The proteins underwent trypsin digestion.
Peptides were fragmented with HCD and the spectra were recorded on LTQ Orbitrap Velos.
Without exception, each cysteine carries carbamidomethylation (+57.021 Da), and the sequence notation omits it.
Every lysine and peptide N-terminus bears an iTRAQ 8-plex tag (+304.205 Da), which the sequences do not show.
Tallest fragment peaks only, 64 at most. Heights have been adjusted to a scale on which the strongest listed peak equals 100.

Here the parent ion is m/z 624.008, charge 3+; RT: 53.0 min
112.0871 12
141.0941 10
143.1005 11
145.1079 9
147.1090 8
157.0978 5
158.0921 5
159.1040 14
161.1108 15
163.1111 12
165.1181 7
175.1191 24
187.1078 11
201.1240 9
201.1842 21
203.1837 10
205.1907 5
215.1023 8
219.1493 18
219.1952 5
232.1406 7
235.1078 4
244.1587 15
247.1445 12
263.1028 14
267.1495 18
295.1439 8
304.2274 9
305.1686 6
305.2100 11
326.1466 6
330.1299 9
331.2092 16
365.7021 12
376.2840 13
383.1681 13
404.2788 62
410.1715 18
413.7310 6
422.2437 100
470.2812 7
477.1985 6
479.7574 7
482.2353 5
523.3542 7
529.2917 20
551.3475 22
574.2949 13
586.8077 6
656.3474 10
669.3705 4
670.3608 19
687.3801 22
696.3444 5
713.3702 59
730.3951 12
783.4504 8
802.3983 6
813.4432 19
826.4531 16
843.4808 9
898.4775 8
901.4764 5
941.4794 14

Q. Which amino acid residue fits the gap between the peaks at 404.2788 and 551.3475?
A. The match is phenylalanine (F): gap 147.0687, residue mass 147.0684.

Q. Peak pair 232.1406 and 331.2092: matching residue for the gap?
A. The gap amounts to 99.0686; the matching residue is valine (V) at residue mass 99.0684.

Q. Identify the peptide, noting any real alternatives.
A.
- VFFDVDIGGERVGR | 99%

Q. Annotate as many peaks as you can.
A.
y1 +R: 175.1191
y2 +G: 232.1406
y3 +V: 331.2092
y4^2 +R: 244.1587
y7 +GGE: 730.3951
y7^2: 365.7021
y8 +I: 843.4808
y8^2: 422.2437
y9^2 +D: 479.7574
y10^2 +V: 529.2917
y11^2 +D: 586.8077
b1 +V: 404.2788
b2 +F: 551.3475
b4 +FD: 813.4432
y1-NH3: 158.0921
y4-NH3: 470.2812
y6-NH3: 656.3474
y7-NH3: 713.3702
y8-NH3: 826.4531
y8-NH3^2: 413.7310
y9-NH3: 941.4794
a1: 376.2840
a2: 523.3542
int. VG: 157.0978
int. DV-CO: 187.1078
int. DV: 215.1023
int. FD-CO: 235.1078
int. FD: 263.1028
int. FF-CO: 267.1495
int. FF: 295.1439
int. DVD: 330.1299
int. FFD: 410.1715
int. FDVD: 477.1985
imm R-NH3: 112.0871
whole tag: 305.2100

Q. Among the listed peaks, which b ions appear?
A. b1, b2 and b4.

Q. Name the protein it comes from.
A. Peptidyl-prolyl cis-trans isomerase D (Ppid, Q6DGG0, Rattus norvegicus), residues 18 to 31 (other genes whose proteins hold it: 3).

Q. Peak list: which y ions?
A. y1, y2, y3, y4, y7, y8, y9, y10 and y11.

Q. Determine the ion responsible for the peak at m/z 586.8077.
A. The identity of the m/z 586.8077 peak is y11^2: the last 11 residues (DVDIGGERVGR), charge 2+.